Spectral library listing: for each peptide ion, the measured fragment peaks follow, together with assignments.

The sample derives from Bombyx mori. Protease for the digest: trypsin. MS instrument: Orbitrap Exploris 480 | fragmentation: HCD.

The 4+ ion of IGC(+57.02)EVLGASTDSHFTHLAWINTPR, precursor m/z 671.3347
mz:185.1652 int:26 <internal VL-CO>
mz:188.1393 int:9
mz:190.0649 int:10 <internal GC(+57.02)-CO>
mz:197.1283 int:9
mz:199.0719 int:10
mz:201.0334 int:14
mz:201.1238 int:36 <internal EV-CO>
mz:213.1603 int:12 <internal VL>
mz:218.0599 int:54 <internal GC(+57.02)>
mz:223.1083 int:14
mz:229.1193 int:19 <internal EV>
mz:240.1349 int:11
mz:242.1500 int:9 <internal LGA>
mz:255.1460 int:17 <y2-NH3>
mz:256.0937 int:27
mz:262.0871 int:22 <internal C(+57.02)E-CO>
mz:272.1732 int:26 <y2>
mz:290.0811 int:54 <internal C(+57.02)E>
mz:303.1490 int:10 <a3>
mz:331.1448 int:33 <b3>
mz:347.1028 int:70 <internal GC(+57.02)E>
mz:369.1770 int:13
mz:373.2208 int:11 <y3>
mz:389.1497 int:34 <internal C(+57.02)EV>
mz:418.1768 int:13
mz:446.1704 int:32 <internal GC(+57.02)EV>
mz:460.1870 int:22 <b4>
mz:487.2642 int:54 <y4>
mz:521.2222 int:12
mz:531.2609 int:18 <a5>
mz:559.2567 int:21 <b5>
mz:563.7668 int:10
mz:577.7671 int:16
mz:587.3582 int:9
mz:600.3495 int:57 <y5>
mz:613.2874 int:10
mz:628.3019 int:9
mz:660.3882 int:16
mz:746.8964 int:11 <y12 2+>
mz:786.4287 int:87 <y6>
mz:790.4123 int:28 <y13 2+>
mz:803.3269 int:10
mz:847.9223 int:12 <y14 2+>
mz:848.4262 int:16 <y14 2+ 13C>
mz:857.4659 int:92 <y7>
mz:898.4490 int:21 <y15 2+>
mz:904.3795 int:11
mz:941.9668 int:43 <y16 2+>
mz:970.5522 int:36 <y8>
mz:977.4802 int:26 <y17 2+>
mz:996.9921 int:11 <y18-H2O 2+>
mz:997.4890 int:19 <y18-NH3 2+>
mz:1005.9960 int:100 <y18 2+>
mz:1041.4418 int:10
mz:1054.0303 int:9 <y19-NH3 2+>
mz:1062.5437 int:48 <y19 2+>
mz:1064.0103 int:10
mz:1107.6075 int:29 <y9>
mz:1112.0807 int:12 <y20 2+>
mz:1112.5718 int:18
mz:1154.5280 int:14
mz:1208.6558 int:39 <y10>
mz:1225.5741 int:11
mz:1355.7229 int:27 <y11>
Match confidence: confident

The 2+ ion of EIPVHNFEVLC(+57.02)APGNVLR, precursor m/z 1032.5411
mz:169.1342 int:29 <internal PV-CO>
mz:175.1196 int:30 <y1>
mz:197.1290 int:18 <internal PV>
mz:215.1397 int:34 <a2>
mz:243.1347 int:21 <b2>
mz:252.1098 int:29 <internal HN>
mz:265.1307 int:12
mz:288.2050 int:7 <y2>
mz:306.1933 int:10
mz:310.1766 int:10
mz:322.1778 int:8 <b3-H2O>
mz:334.1886 int:31 <internal PVH>
mz:335.1820 int:7
mz:340.1911 int:15 <b3>
mz:379.1719 int:11
mz:399.1805 int:8 <internal HNF>
mz:441.2169 int:12
mz:448.2317 int:21 <internal PVHN>
mz:528.2228 int:10 <internal HNFE>
mz:530.3119 int:8
mz:548.3220 int:8 <a5>
mz:558.3108 int:12 <b5-H2O>
mz:574.2512 int:8
mz:576.3172 int:16 <b5>
mz:595.2991 int:15 <internal PVHNF>
mz:627.2905 int:11
mz:638.3698 int:8 <y6-NH3>
mz:655.3919 int:64 <y6>
mz:672.3475 int:10 <b6-H2O>
mz:675.3211 int:10
mz:690.3585 int:12 <b6>
mz:724.3442 int:22 <internal PVHNFE>
mz:725.3377 int:9
mz:726.4312 int:35 <y7>
mz:804.9084 int:11 <y14-NH3 2+>
mz:813.4174 int:77 <y14 2+>
mz:823.4105 int:17
mz:867.9471 int:10
mz:868.4453 int:14
mz:886.4608 int:54 <y8>
mz:902.4777 int:7 <y16-H2O 2+>
mz:902.9682 int:20 <y16-NH3 2+>
mz:911.4802 int:93 <y16 2+>
mz:936.4952 int:10
mz:948.4631 int:8 <b8-H2O>
mz:966.4709 int:8 <b8>
mz:968.5223 int:10
mz:973.4827 int:12
mz:999.5444 int:69 <y9>
mz:1014.4897 int:15
mz:1015.5043 int:24
mz:1023.5410 int:26 <prec-H2O 2+>
mz:1024.0366 int:43 <prec-NH3 2+>
mz:1065.5308 int:9
mz:1098.6122 int:49 <y10>
mz:1167.5677 int:9
mz:1227.6572 int:53 <y11>
mz:1374.7273 int:67 <y12>
mz:1471.7393 int:11 <y13-NH3>
mz:1488.7688 int:100 <y13>
mz:1625.8306 int:40 <y14>
mz:1724.8953 int:10 <y15>
mz:1821.9592 int:12 <y16>
mz:1822.9391 int:11
Match confidence: confident